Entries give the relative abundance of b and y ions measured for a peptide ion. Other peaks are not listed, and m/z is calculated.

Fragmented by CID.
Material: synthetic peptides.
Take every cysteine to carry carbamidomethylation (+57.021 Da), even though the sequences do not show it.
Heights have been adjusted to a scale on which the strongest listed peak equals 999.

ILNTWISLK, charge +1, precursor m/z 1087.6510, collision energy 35
341.218:118 = b3, 347.229:221 = y3, 442.266:288 = b4, 460.313:999 = y4, 628.345:764 = b5
646.392:955 = y5, 741.429:417 = b6, 747.440:596 = y6, 828.461:474 = b7, 861.483:885 = y7
941.545:334 = b8, 974.567:256 = y8

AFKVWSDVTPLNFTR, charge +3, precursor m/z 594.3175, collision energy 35
175.119:18 = y1, 212.121:7 = y3++, 219.113:15 = b2, 269.143:13 = y4++, 276.167:37 = y2
347.208:19 = b3, 360.197:27 = b6++, 374.211:819 = y6++, 417.711:34 = b7++, 423.235:62 = y3
424.735:295 = y7++, 446.276:58 = b4, 467.245:177 = b8++, 474.269:40 = y8++, 517.769:999 = b9++
531.783:79 = y9++, 537.278:338 = y4, 566.295:253 = b10++, 575.299:614 = y10++, 622.837:45 = b11++
632.355:81 = b5, 650.362:114 = y5, 668.338:61 = y11++, 679.859:88 = b12++, 717.872:80 = y12++
719.388:65 = b6, 747.415:996 = y6, 753.393:98 = b13++, 781.920:51 = y13++, 803.917:54 = b14++
834.414:129 = b7, 848.462:210 = y7, 855.454:13 = y14++, 933.483:174 = b8, 947.531:29 = y8
1034.531:358 = b9, 1062.558:6 = y9, 1131.583:2 = b10, 1149.590:3 = y10, 1244.667:3 = b11
1358.710:1 = b12

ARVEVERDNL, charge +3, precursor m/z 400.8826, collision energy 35
132.102:34 = y1, 228.632:23 = b4++, 246.145:5 = y2, 278.166:71 = b5++, 323.661:28 = y5++
327.214:13 = b3, 342.687:73 = b6++, 361.172:9 = y3, 373.196:47 = y6++, 420.738:36 = b7++
456.257:96 = b4, 478.251:27 = b8++, 487.251:9 = y8++, 517.273:69 = y4, 535.273:999 = b9++
555.325:32 = b5, 565.302:1 = y9++, 646.315:81 = y5, 684.367:2 = b6, 745.384:11 = y6

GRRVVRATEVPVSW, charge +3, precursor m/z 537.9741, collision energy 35
185.619:2 = b3++, 205.097:87 = y1, 214.130:2 = b2, 235.153:1 = b4++, 292.129:189 = y2
362.738:6 = b6++, 370.231:1 = b3, 391.198:2 = y3, 448.780:4 = b8++, 469.299:2 = b4
488.250:57 = y4, 513.302:78 = b9++, 522.777:11 = y9++, 568.368:1 = b5, 587.319:16 = y5
611.362:20 = b11++, 621.846:2 = y11++, 660.897:999 = b12++, 699.896:3 = y12++, 704.413:165 = b13++
716.361:1 = y6, 724.469:3 = b6, 795.506:1 = b7, 817.409:1 = y7, 888.446:1 = y8
1025.596:1 = b9, 1044.547:1 = y9, 1124.665:1 = b10, 1143.616:1 = y10, 1242.684:1 = y11
1320.786:1 = b12

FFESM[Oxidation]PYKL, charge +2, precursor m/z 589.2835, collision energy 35
260.197:107 = y2, 295.144:194 = b2, 334.178:1 = y5++, 423.260:16 = y3, 424.187:59 = b3
442.215:30 = y7++, 511.219:50 = b4, 520.313:251 = y4, 523.736:999 = b8++, 658.254:200 = b5
667.348:31 = y5, 754.380:188 = y6, 755.307:41 = b6, 883.423:521 = y7, 918.370:224 = b7
1030.491:45 = y8, 1046.465:53 = b8

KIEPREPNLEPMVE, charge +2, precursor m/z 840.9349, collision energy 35
242.186:6 = b2, 247.129:3 = y2, 371.229:4 = b3, 378.169:32 = y3, 468.282:10 = b4
475.222:11 = y4, 539.306:23 = b9++, 603.828:22 = b10++, 604.265:9 = y5, 607.298:25 = y10++
624.383:178 = b5, 652.354:25 = b11++, 717.349:36 = y6, 717.874:36 = b12++, 720.345:24 = y12++
753.425:249 = b6, 767.408:999 = b13++, 850.478:12 = b7, 928.444:7 = y8, 964.521:11 = b8
1057.487:112 = y9, 1077.605:4 = b9, 1206.648:7 = b10, 1213.588:2 = y10, 1303.700:1 = b11
1434.741:4 = b12, 1439.683:15 = y12, 1533.809:12 = b13, 1552.768:4 = y13

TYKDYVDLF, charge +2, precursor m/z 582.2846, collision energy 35
166.086:108 = y1, 254.624:1 = b4++, 265.118:113 = b2, 279.170:219 = y2, 336.155:5 = b5++
385.690:6 = b6++, 393.213:91 = b3, 394.197:135 = y3, 443.203:103 = b7++, 450.229:64 = y7++
493.266:62 = y4, 499.745:999 = b8++, 508.240:90 = b4, 531.761:12 = y8++